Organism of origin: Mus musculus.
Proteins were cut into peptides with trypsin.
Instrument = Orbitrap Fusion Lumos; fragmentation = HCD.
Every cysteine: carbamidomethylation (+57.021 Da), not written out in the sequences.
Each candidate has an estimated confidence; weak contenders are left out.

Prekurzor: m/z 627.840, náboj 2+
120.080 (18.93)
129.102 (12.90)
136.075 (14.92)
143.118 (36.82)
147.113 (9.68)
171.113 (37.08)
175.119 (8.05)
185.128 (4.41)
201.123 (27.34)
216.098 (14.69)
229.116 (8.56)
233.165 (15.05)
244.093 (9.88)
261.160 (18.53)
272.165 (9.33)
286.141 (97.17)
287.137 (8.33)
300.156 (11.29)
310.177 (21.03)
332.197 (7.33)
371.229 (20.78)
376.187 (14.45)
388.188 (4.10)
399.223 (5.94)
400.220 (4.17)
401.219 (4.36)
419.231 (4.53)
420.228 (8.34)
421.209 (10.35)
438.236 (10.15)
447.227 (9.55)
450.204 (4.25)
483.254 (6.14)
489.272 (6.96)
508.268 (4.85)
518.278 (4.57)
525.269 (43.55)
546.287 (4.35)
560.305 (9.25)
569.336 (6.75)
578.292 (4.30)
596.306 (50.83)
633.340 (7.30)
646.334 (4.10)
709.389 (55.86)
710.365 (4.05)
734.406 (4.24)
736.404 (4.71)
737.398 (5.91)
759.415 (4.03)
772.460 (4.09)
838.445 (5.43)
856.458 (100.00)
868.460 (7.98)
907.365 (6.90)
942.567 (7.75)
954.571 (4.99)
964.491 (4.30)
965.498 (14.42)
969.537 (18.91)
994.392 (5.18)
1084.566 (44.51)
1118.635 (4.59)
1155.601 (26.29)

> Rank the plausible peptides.
1. VADIFLASQYK	near certain

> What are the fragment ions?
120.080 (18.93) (F immonium)
129.102 (12.90) (y1-H2O)
136.075 (14.92) (Y immonium)
143.118 (36.82) (a2)
147.113 (9.68) (y1)
171.113 (37.08) (b2)
175.119 (8.05) (?)
185.128 (4.41) (internal-LA)
201.123 (27.34) (internal-DI-CO)
216.098 (14.69) (internal-SQ)
229.116 (8.56) (internal-DI)
233.165 (15.05) (internal-IF-CO)
244.093 (9.88) (?)
261.160 (18.53) (internal-IF)
272.165 (9.33) (?)
286.141 (97.17) (b3)
287.137 (8.33) (internal-ASQ)
300.156 (11.29) (internal-ADI)
310.177 (21.03) (y2)
332.197 (7.33) (internal-FLA)
371.229 (20.78) (a4)
376.187 (14.45) (internal-DIF)
388.188 (4.10) (?)
399.223 (5.94) (b4)
400.220 (4.17) (internal-LASQ)
401.219 (4.36) (?)
419.231 (4.53) (internal-FLAS)
420.228 (8.34) (y3-H2O)
421.209 (10.35) (y3-NH3)
438.236 (10.15) (y3)
447.227 (9.55) (internal-ADIF)
450.204 (4.25) (?)
483.254 (6.14) (?)
489.272 (6.96) (internal-DIFL)
508.268 (4.85) (?)
518.278 (4.57) (?)
525.269 (43.55) (y4)
546.287 (4.35) (b5)
560.305 (9.25) (?)
569.336 (6.75) (?)
578.292 (4.30) (y5-H2O)
596.306 (50.83) (y5)
633.340 (7.30) (?)
646.334 (4.10) (?)
709.389 (55.86) (y6)
710.365 (4.05) (?)
734.406 (4.24) (?)
736.404 (4.71) (?)
737.398 (5.91) (?)
759.415 (4.03) (?)
772.460 (4.09) (?)
838.445 (5.43) (y7-H2O)
856.458 (100.00) (y7)
868.460 (7.98) (?)
907.365 (6.90) (?)
942.567 (7.75) (?)
954.571 (4.99) (?)
964.491 (4.30) (?)
965.498 (14.42) (?)
969.537 (18.91) (y8)
994.392 (5.18) (?)
1084.566 (44.51) (y9)
1118.635 (4.59) (?)
1155.601 (26.29) (y10)

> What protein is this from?
Phospholipase B-like 1 (Plbd1, Q8VCI0), residues 495 to 505.

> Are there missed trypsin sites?
Zero missed sites.

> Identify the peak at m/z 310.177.
The ion y2 accounts for m/z 310.177: the last 2 residues (YK), charge 1+.

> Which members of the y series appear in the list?
y1, y2, y3, y4, y5, y6, y7, y8, y9 and y10.